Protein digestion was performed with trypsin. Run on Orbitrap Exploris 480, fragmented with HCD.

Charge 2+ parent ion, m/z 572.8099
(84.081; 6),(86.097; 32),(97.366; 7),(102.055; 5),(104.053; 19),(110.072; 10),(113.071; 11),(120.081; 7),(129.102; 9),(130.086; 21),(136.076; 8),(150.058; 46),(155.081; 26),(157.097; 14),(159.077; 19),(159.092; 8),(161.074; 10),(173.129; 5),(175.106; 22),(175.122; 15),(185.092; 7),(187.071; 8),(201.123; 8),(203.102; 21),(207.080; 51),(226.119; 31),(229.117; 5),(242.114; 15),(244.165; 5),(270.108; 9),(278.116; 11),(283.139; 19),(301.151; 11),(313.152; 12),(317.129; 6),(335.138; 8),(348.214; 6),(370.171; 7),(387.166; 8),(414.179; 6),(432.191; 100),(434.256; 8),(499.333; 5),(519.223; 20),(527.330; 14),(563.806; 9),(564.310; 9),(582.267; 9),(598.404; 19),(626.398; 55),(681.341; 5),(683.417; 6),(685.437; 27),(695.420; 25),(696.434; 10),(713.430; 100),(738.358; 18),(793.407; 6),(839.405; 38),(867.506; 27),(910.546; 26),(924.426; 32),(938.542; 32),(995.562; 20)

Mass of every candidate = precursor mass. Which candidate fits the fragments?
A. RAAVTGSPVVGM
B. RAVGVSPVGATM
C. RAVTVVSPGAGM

C (RAVTVVSPGAGM). Count the b and y ions that match: 4 for A, 2 for B and 13 for C.

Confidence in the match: confident
Matched peaks:
104.053: M immonium
150.058: y1
155.081: internal PG
157.097: internal SP-CO
173.129: internal VT-CO
185.092: internal SP
201.123: internal VT
207.080: y2
226.119: internal PGA
242.114: internal SPG
278.116: y3
283.139: internal PGAG
313.152: internal SPGA
317.129: y4-H2O
335.138: y4
348.214: b7-H2O++
432.191: y5
434.256: b9++
499.333: a5
519.223: y6
527.330: b5
563.806: precursor-H2O++
564.310: precursor-H2O++ 13C
598.404: a6
626.398: b6
685.437: a7
695.420: b7-H2O
713.430: b7
867.506: b9
910.546: a10
938.542: b10
995.562: b11